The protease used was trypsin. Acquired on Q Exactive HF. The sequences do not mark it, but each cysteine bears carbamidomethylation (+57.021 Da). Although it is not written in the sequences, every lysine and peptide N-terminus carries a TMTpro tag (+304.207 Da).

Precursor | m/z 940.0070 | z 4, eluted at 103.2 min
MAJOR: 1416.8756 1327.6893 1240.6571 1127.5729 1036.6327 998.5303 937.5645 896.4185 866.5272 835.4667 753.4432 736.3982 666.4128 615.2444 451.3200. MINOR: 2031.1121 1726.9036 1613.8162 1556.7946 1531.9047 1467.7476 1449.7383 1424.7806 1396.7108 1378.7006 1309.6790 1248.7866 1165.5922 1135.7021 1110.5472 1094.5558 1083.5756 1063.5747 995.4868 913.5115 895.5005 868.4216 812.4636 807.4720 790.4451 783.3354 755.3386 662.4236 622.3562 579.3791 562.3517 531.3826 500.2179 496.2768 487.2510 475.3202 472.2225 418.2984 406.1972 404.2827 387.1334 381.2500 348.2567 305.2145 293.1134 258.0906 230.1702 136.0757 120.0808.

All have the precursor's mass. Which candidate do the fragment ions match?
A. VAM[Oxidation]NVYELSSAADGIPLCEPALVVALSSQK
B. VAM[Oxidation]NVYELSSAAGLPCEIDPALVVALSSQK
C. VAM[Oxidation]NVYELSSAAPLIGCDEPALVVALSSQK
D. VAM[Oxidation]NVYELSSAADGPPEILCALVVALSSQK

Final answer: B, VAM[Oxidation]NVYELSSAAGLPCEIDPALVVALSSQK. b and y ions matched: 20 for A, 24 for B, 20 for C and 19 for D.

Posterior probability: 99%
Annotated peaks: 136.0757 [immonium Y] | 258.0906 [int(PC)] | 293.1134 [int(YE)] | 305.2145 [tag ion] | 381.2500 [int(PALV)] | 387.1334 [int(PCE)] | 404.2827 [b1] | 406.1972 [int(YEL)] | 451.3200 [y1] | 475.3202 [b2] | 500.2179 [int(LPCE)] | 562.3517 [y2-NH3] | 579.3791 [y2] | 615.2444 [int(PCEID)] | 622.3562 [b3] | 666.4128 [y3] | 736.3982 [b4] | 753.4432 [y4] | 807.4720 [a5] | 835.4667 [b5] | 866.5272 [y5] | 937.5645 [y6] | 998.5303 [b6] | 1036.6327 [y7] | 1063.5747 [b7-CH4SO] | 1110.5472 [b7-NH3] | 1127.5729 [b7] | 1135.7021 [y8] | 1240.6571 [b8] | 1248.7866 [y9] | 1309.6790 [b9-H2O] | 1327.6893 [b9] | 1396.7108 [b10-H2O] | 1416.8756 [y11] | 1467.7476 [b11-H2O] | 1531.9047 [y12] | 1556.7946 [b12] | 1613.8162 [b13] | 1726.9036 [b14] | 2031.1121 [y16]